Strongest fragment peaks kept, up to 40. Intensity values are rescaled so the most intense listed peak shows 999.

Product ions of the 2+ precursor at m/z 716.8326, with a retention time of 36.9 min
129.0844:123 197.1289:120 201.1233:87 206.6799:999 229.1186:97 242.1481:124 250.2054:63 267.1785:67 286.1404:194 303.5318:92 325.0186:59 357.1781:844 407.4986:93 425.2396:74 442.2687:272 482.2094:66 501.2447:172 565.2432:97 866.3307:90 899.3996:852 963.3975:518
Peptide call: AGIDIPWDGEM[Oxidation]GR
Posterior probability: 90%
Explained intensity: 58%; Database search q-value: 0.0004
What each peak is:
129.0844 123 none
197.1289 120 none
201.1233 87 none
206.6799 999 none
229.1186 97 none
242.1481 124 b3
250.2054 63 none
267.1785 67 none
286.1404 194 internal-GID
303.5318 92 none
325.0186 59 none
357.1781 844 b4
407.4986 93 none
425.2396 74 none
442.2687 272 none
482.2094 66 y8(2+)
501.2447 172 y5-64
565.2432 97 y5
866.3307 90 y7
899.3996 852 y8-64
963.3975 518 y8

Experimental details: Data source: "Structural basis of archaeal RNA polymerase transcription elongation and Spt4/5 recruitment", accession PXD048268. organism=Pyrococcus furiosus. Conditions of this sample: material: His-tag affinity eluate from cell lysate; genotype: His-tagged rpoD (RNA polymerase subunit D); treatment: pulldown bait: His-tagged RNA polymerase; time: 12 hours growth; medium: half-strength SME with yeast extract, peptone, pyruvate; setting: 95 °C, anaerobic. Enzymatic digestion was performed using trypsin. Source instrument: Q Exactive HF.